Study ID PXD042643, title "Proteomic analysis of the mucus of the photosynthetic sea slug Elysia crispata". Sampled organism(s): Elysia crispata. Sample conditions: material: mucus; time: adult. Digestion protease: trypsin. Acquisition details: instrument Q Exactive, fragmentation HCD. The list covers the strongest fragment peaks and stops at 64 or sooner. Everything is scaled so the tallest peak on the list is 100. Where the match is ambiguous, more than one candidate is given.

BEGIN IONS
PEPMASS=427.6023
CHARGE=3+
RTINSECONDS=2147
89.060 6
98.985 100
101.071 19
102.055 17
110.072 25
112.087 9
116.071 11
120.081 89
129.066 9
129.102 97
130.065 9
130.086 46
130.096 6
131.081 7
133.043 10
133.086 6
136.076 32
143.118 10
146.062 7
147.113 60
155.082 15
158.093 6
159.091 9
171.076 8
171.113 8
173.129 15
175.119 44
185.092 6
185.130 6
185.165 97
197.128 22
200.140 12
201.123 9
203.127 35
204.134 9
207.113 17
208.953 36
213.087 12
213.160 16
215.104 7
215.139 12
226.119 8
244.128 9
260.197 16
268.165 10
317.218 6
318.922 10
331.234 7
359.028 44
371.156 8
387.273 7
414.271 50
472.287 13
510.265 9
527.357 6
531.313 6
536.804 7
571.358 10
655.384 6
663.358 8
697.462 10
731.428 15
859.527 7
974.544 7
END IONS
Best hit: VLQDKGIIPGIK
Estimated confidence: almost certain, 99%
Mods: none
Error: -1.0 ppm
Intensity explained: 35%
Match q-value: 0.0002
From protein: Fructose-bisphosphate aldolase (RRG08_045548, A0AAE1AD25)
Protein's organism: Elysia crispata
Stretches of unproven order: V1-L2, Q3-K5, G6-I7
Peak labels:
101.071: Q immonium
129.102: y1-H2O
130.086: y1-NH3
147.113: y1
185.165: a2
213.160: b2
260.197: y2
268.165: internal IPG
317.218: y3
414.271: y4
527.357: y5
697.462: y7